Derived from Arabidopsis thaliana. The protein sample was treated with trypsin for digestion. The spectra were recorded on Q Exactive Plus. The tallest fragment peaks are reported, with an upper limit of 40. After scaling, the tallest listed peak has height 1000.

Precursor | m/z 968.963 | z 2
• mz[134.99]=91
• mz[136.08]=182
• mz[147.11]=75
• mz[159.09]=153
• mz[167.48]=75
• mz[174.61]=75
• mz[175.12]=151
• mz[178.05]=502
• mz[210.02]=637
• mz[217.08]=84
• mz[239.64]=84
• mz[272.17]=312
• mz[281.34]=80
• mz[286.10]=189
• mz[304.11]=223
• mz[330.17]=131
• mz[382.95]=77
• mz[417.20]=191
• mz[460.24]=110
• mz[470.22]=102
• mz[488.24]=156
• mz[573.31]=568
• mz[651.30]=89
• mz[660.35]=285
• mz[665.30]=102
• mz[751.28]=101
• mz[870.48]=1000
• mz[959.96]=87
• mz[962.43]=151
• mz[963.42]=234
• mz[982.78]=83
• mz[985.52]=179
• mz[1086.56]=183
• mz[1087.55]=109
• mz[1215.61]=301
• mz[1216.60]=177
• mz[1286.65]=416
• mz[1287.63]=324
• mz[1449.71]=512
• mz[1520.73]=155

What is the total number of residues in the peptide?
The peptide has 18 residues.

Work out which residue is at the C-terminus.
Arginine, symbol R.

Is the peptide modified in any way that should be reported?
Modifications to report: none.

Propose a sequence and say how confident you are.
SSELAYAETDPISPGFPR 0.90

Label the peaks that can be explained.
175.12 y1; 272.17 y2; 573.31 y5; 660.35 y6; 870.48 y8; 985.52 y9; 1086.56 y10; 1215.61 y11; 1286.65 y12; 1449.71 y13; 1520.73 y14; 304.11 b3; 417.20 b4; 488.24 b5; 651.30 b6; 286.10 b3-H2O; 470.22 b5-H2O; 460.24 a5; 959.96 p-H2O(2+); 217.08 SE internal; 330.17 SEL internal; 136.08 immonium Y

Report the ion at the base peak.
m/z 870.48 is identified as y8, representing the last 8 residues (PISPGFPR), charge 1+.

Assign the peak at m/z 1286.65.
Peak m/z 1286.65 -> y12: the last 12 residues (AETDPISPGFPR), charge 1+.

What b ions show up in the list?
b3, b4, b5 and b6.